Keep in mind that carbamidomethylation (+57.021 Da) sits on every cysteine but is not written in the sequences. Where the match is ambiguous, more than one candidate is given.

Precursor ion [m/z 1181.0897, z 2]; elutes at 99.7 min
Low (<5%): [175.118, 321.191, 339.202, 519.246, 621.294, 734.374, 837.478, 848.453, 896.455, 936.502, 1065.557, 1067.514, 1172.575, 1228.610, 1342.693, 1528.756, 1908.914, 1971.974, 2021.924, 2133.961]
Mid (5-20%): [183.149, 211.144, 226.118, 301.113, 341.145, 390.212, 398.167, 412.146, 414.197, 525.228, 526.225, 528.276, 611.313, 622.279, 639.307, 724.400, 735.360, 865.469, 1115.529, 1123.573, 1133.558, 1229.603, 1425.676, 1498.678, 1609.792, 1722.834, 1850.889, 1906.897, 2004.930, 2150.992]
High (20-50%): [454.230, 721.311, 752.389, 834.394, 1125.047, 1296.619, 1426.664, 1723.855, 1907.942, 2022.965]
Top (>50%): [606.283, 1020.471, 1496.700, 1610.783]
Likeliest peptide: LPQN[Deamidated]GQLIAEYIWIDSEGGTR - near certain
PTMs: deamidation on N4; Chemical formula: C105H161N27O35; Calculated mass: 2360.1648 Da; Backbone bonds with an ion: 16 of 20; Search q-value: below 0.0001; Protein: Glutamine synthetase (SMACR_06609, A0A8S8ZPY6); Residues: 20-40; Species: Sordaria macrospora; Measured neutral mass: 2360.165 Da; Residues the ladder does not order: L1-P2, G5-Q6, G18-T20
Annotated peaks:
- 175.12: y_1
- 390.21: y_4
- 519.25: y_5
- 606.28: y_6
- 721.31: y_7
- 834.39: y_8
- 1020.47: y_9
- 1133.56: y_10
- 1296.62: y_11
- 1425.68: y_12
- 1496.70: y_13
- 1609.79: y_14
- 1907.94: y_17
- 2022.97: y_18
- 211.14: b_2
- 339.20: b_3
- 454.23: b_4
- 639.31: b_6
- 752.39: b_7
- 865.47: b_8
- 936.50: b_9
- 1065.56: b_10
- 1228.61: b_11
- 1971.97: b_17
- 1115.53: y_10-H2O
- 1067.51: y_19-NH3(2+)
- 321.19: b_3-H2O
- 621.29: b_6-H2O
- 622.28: b_6-NH3
- 734.37: b_7-H2O
- 735.36: b_7-NH3
- 848.45: b_8-NH3
- 183.15: a_2
- 611.31: a_6
- 724.40: a_7
- 837.48: a_8
- 1172.58: precursor-NH3(2+)
- 226.12: int(PQ)
- 301.11: int(QN[Deamidated]G)
- 341.15: int(PQN[Deamidated])
- 398.17: int(PQN[Deamidated]G)
- 414.20: int(N[Deamidated]GQL)
- 526.23: int(PQN[Deamidated]GQ)

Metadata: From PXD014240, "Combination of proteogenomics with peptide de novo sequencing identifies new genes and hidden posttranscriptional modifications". Taxonomy: Sordaria macrospora. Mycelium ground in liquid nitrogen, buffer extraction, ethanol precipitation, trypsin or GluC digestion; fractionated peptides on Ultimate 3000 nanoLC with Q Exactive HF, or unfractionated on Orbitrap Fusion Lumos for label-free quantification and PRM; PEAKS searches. Experimental condition: strain: R19027 (wild type); genotype: wild type; genome: PRJNA391581; material: mycelium; time: 7 days; medium: BMM liquid medium; method: trypsin digestion, pH 8. Protease: trypsin.